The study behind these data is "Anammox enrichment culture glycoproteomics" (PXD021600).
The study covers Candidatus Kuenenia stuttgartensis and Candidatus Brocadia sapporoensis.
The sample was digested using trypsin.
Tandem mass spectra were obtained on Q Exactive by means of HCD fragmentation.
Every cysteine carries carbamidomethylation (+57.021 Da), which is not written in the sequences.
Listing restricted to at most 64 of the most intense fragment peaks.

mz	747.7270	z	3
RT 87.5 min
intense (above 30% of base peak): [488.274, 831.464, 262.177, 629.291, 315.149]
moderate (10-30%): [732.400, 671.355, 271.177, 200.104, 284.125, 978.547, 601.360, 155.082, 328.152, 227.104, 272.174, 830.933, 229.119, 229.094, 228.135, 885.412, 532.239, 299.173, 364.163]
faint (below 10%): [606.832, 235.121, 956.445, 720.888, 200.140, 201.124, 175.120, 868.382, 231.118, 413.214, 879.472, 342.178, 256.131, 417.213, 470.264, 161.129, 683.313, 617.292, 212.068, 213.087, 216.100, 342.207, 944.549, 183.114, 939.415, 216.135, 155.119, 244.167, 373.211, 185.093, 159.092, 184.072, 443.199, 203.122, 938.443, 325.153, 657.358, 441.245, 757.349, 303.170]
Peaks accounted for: -
Call: no confident match
Precursor neutral mass: 2240.159 Da